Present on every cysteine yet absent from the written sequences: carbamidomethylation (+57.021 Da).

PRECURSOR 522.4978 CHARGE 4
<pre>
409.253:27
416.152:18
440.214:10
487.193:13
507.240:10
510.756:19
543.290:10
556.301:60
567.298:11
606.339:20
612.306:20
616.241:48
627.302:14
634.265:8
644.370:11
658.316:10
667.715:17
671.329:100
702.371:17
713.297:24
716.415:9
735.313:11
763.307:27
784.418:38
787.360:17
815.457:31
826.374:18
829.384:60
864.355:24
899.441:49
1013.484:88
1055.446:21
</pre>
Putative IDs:
1. TFYDHAEPINDLDFHPR	90%
Modified residues: none
Error: +3.7 ppm
Intensity explained: 46%
Cleavages seen: 7 of 16
Order not fixed by the main ion series: T1-A6, P8-I9, F14-R17
Assigned peaks:
<pre>
409.253:27 n/a
416.152:18 n/a
440.214:10 int PIND
487.193:13 int YDHA
507.240:10 n/a
510.756:19 n/a
543.290:10 n/a
556.301:60 y(4)
567.298:11 n/a
606.339:20 n/a
612.306:20 n/a
616.241:48 n/a
627.302:14 n/a
634.265:8 n/a
644.370:11 n/a
658.316:10 n/a
667.715:17 n/a
671.329:100 y(5)
702.371:17 n/a
713.297:24 n/a
716.415:9 n/a
735.313:11 b(6)
763.307:27 n/a
784.418:38 y(6)
787.360:17 n/a
815.457:31 n/a
826.374:18 n/a
829.384:60 n/a
864.355:24 b(7)
899.441:49 y(7)
1013.484:88 y(8)
1055.446:21 n/a
</pre>

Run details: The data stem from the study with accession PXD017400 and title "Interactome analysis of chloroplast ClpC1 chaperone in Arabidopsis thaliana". The sample under study is from Arabidopsis thaliana. Recorded for this sample: material: rosette leaf, StrepTactin affinity eluate. enzyme=trypsin. Mass spectrometer: Q Exactive.